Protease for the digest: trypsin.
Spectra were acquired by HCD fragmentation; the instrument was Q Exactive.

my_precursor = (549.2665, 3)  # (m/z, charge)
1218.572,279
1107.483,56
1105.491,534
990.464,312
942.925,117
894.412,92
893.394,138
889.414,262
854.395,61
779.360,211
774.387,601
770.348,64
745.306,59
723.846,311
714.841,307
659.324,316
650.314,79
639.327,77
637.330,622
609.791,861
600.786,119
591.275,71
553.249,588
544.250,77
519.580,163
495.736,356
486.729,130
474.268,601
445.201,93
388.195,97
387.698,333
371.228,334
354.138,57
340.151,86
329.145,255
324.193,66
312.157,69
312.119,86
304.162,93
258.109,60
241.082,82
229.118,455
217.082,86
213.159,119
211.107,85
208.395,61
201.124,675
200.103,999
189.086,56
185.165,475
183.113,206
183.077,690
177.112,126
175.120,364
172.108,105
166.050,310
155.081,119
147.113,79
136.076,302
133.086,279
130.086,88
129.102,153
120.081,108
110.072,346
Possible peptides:
1) AQEVLDTDHYGLER (confident, 99%)
Mods: none | Calculated mass: 1644.7744 Da | Mass error: +2.0 ppm | Intensity explained: 79% | Precursor neutral mass: 1644.778 Da | Residues whose order the peaks leave open: A1-Q2, G11-L12
Ion assignments:
1218.572,279 [y10]
1107.483,56 [?]
1105.491,534 [y9]
990.464,312 [y8]
942.925,117 [?]
894.412,92 [?]
893.394,138 [?]
889.414,262 [y7]
854.395,61 [b8-H2O]
779.360,211 [y13-NH3^2]
774.387,601 [y6]
770.348,64 [?]
745.306,59 [?]
723.846,311 [y12^2]
714.841,307 [y12-H2O^2]
659.324,316 [y11^2]
650.314,79 [y11-H2O^2]
639.327,77 [?]
637.330,622 [y5]
609.791,861 [y10^2]
600.786,119 [y10-H2O^2]
591.275,71 [?]
553.249,588 [y9^2]
544.250,77 [?]
519.580,163 [?]
495.736,356 [y8^2]
486.729,130 [y8-H2O^2]
474.268,601 [y4]
445.201,93 [?]
388.195,97 [?]
387.698,333 [y6^2]
371.228,334 [?]
354.138,57 [int(TDH)]
340.151,86 [?]
329.145,255 [b3]
324.193,66 [?]
312.157,69 [?]
312.119,86 [b3-NH3]
304.162,93 [y2]
258.109,60 [int(QE)]
241.082,82 [?]
229.118,455 [int(EV)]
217.082,86 [int(DT)]
213.159,119 [int(VL)]
211.107,85 [int(EV-H2O)]
208.395,61 [?]
201.124,675 [int(EV-CO)]
200.103,999 [b2]
189.086,56 [int(DT-CO)]
185.165,475 [int(VL-CO)]
183.113,206 [?]
183.077,690 [b2-NH3]
177.112,126 [?]
175.120,364 [y1]
172.108,105 [a2]
166.050,310 [?]
155.081,119 [?]
147.113,79 [?]
136.076,302 [immonium Y]
133.086,279 [?]
130.086,88 [?]
129.102,153 [?]
120.081,108 [?]
110.072,346 [immonium H]